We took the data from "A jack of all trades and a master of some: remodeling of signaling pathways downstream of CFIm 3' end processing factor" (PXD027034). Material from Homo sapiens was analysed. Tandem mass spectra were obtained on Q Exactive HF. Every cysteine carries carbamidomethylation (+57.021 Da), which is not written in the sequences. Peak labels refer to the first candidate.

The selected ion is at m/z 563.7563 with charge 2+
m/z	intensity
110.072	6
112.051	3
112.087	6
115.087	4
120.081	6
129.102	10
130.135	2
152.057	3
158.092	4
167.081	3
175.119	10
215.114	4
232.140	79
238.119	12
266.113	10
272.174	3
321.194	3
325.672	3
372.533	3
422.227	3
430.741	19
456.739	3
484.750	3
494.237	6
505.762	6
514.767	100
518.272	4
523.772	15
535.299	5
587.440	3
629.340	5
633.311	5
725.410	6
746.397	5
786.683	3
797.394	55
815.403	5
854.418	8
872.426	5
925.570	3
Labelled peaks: 175.12 [y1 +R], 232.14 [y2 +G], 494.24 [y4 +FD], 325.67 [y5^2+ +R], 430.74 [y7^2+ +PL], 158.09 [y1-NH3], 215.11 [y2-NH3], 633.31 [y5-NH3], 746.40 [y6-NH3], 422.23 [y7-NH3^2+], 266.11 [b3-H3PO4], 535.30 [b5-H3PO4], 797.39 [b7-H3PO4], 854.42 [b8-H3PO4], 514.77 [parent-H3PO4^2+], 629.34 [PLRFD internal], 112.09 [immonium R-NH3], 120.08 [immonium F]
Likeliest peptide: [Acetyl]-GS[Phospho]PLRFDGR
Certainty: firm, 99%
Runners-up: none
PTMs: acetylation on the N-terminus and phosphorylation on S2
Calculated monoisotopic mass: 1125.4968 Da
Precursor mass error: +1.1 ppm
Backbone bonds with an ion: 5 of 8
Organism: Homo sapiens
Order taken from the database: G1-S2, P3-L4, F6-D7